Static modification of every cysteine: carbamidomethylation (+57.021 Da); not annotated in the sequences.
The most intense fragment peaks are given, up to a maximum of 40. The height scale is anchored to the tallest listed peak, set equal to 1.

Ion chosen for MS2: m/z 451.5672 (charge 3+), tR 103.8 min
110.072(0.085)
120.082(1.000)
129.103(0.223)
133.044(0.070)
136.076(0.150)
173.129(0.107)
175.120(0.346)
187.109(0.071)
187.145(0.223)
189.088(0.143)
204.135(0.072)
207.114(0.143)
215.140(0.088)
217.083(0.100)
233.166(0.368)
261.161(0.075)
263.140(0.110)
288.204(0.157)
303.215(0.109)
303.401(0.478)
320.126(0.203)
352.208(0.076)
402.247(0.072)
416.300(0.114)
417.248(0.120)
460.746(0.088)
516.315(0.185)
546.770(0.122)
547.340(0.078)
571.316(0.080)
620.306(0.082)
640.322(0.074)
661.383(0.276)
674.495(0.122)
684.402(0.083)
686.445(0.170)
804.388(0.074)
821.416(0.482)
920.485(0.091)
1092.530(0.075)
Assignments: 120.082 (imm(F)) | 133.044 (imm(C(cam))) | 175.120 (y1) | 233.166 (a2) | 261.161 (b2) | 303.215 (y2) | 320.126 (int(FGD)) | 416.300 (y3) | 460.746 (y7²⁺) | 546.770 (y9²⁺) | 547.340 (y4) | 620.306 (y10²⁺) | 661.383 (y5) | 804.388 (y6-NH3) | 821.416 (y6) | 920.485 (y7) | 1092.530 (y9)
Rank 1: IFGDVCNMLKR (confidence 99%)
Elemental formula: C58H97N17O16S2; Mass error: +4.2 ppm; Protein match: Delta-1-pyrroline-5-carboxylate synthase (P5CS, Q9VNW6); Position in protein: 615-625; Precursor neutral mass: 1351.680 Da; Termini: one end was not made by the enzyme

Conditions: The biological source of the sample is Drosophila melanogaster. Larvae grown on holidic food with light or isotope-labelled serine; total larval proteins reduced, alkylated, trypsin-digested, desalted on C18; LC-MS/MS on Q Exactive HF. Peptides were generated by digestion with trypsin. The peptide ions were fragmented by HCD.